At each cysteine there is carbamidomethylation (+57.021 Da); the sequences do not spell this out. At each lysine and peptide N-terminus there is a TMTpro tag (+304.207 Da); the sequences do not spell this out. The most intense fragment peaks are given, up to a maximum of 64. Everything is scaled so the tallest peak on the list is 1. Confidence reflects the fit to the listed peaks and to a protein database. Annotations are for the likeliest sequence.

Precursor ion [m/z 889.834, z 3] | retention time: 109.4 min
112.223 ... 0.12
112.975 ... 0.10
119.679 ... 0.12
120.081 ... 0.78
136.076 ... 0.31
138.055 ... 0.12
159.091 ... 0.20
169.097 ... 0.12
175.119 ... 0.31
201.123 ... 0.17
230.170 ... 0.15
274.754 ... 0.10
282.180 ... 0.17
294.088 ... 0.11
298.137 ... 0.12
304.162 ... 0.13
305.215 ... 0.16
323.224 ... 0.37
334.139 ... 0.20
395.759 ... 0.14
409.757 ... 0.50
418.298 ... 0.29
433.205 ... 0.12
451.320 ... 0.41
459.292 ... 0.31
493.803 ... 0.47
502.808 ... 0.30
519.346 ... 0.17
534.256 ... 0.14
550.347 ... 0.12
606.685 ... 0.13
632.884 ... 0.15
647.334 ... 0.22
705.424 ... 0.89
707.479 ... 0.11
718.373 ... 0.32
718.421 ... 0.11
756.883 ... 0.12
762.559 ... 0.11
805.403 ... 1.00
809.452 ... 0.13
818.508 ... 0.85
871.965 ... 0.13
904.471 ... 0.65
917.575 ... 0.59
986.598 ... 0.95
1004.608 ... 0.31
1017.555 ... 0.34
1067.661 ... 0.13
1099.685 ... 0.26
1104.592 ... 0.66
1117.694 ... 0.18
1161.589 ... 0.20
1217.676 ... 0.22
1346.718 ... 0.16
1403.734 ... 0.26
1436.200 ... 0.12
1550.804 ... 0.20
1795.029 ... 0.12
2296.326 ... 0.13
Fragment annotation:
  175.119 y1
  304.162 y2
  433.205 y3
  647.334 y5
  718.373 y6
  805.403 y7
  904.471 y8
  1017.555 y9
  1104.592 y10
  1217.676 y11
  1346.718 y12
  1403.734 y13
  1550.804 y14
  418.298 b1
  519.346 b2
  705.424 b3
  818.508 b4
  917.575 b5
  1004.608 b6
  1117.694 b7
  986.598 b6-H2O
  1099.685 b7-H2O
  201.123 internal SL
  334.139 internal FGE
  120.081 F immonium
  159.091 W immonium
  305.215 whole tag
Suggested sequence: LTWLVSLFGELSLVSATLEER, confident, 99%
PTMs: only the fixed ones
Bonds covered: 19 of 20
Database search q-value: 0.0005
Organism: Homo sapiens

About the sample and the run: Sample organism: Homo sapiens. The proteins underwent trypsin digestion. Spectra were acquired by HCD fragmentation; the instrument was Orbitrap Exploris 480.